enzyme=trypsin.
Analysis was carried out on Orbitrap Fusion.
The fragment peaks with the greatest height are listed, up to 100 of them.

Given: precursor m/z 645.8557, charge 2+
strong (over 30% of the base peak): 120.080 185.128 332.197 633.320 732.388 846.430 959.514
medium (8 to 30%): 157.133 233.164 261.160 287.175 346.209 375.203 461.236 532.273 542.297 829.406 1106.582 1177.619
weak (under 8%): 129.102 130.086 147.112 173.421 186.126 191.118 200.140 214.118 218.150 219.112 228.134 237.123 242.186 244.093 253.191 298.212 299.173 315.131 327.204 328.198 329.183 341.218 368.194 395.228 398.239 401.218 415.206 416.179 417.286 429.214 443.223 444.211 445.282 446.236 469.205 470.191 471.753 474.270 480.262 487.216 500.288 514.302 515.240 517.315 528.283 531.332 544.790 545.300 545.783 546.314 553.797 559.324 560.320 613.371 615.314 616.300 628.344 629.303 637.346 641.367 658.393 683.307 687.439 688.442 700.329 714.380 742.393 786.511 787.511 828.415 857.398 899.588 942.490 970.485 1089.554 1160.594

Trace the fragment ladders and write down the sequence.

The precursor m/z of 645.8557 at charge 2+ translates to a neutral mass of 1289.697 Da.

Series: y; read from: C-terminus; start: water plus a proton (19.018):
y1 147.112: +128.094 = K
y2 218.150: +71.038 = A
y3 346.209: +128.059 = Q
y4 461.236: +115.027 = D
y5 532.273: +71.037 = A
y6 633.320: +101.047 = T
y7 732.388: +99.068 = V
y8 846.430: +114.042 = N
y9 959.514: +113.084 = L/I
y10 1106.582: +147.068 = F
y11 1177.619: +71.037 = A
Between the last y ion and the whole peptide (MH+): 113.09 = L/I

b fragments, read from the N-terminus, starting with one proton (1.007):
b2 185.128: +184.121 = possibly A + L/I
b3 332.197: +147.069 = F
b4 445.282: +113.085 = L/I
b5 559.324: +114.042 = N
b6 658.393: +99.069 = V

The matched sequence, IAFLNVTADQAK, has a theoretical mass of 1289.698 Da. Note that the steps do not separate L from I.

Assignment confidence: 99%
Interpreted peaks: 120.080 (imm(F)) | 129.102 (y1-H2O) | 130.086 (y1-NH3) | 147.112 (y1) | 157.133 (a2) | 185.128 (b2) | 191.118 (int(AF-CO)) | 200.140 (y2-H2O) | 214.118 (int(NV)) | 218.150 (y2) | 219.112 (int(AF)) | 228.134 (int(LN)) | 233.164 (int(FL-CO)) | 244.093 (int(DQ)) | 261.160 (int(FL)) | 315.131 (int(ADQ)) | 327.204 (int(LNV)) | 328.198 (y3-H2O) | 329.183 (y3-NH3) | 332.197 (b3) | 346.209 (y3) | 375.203 (int(FLN)) | 415.206 (y8-NH3 2+) | 416.179 (int(TADQ)) | 417.286 (a4) | 443.223 (y4-H2O) | 444.211 (y4-NH3) | 445.282 (b4) | 461.236 (y4) | 471.753 (y9-NH3 2+) | 474.270 (int(FLNV)) | 480.262 (y9 2+) | 515.240 (y5-NH3) | 531.332 (a5) | 532.273 (y5) | 542.297 (b5-NH3) | 544.790 (y10-H2O 2+) | 553.797 (y10 2+) | 559.324 (b5) | 615.314 (y6-H2O) | 633.320 (y6) | 637.346 (p-NH3 2+) | 641.367 (b6-NH3) | 658.393 (b6) | 714.380 (y7-H2O) | 732.388 (y7) | 828.415 (y8-H2O) | 829.406 (y8-NH3) | 846.430 (y8) | 942.490 (y9-NH3) | 959.514 (y9) | 1089.554 (y10-NH3) | 1106.582 (y10) | 1160.594 (y11-NH3) | 1177.619 (y11)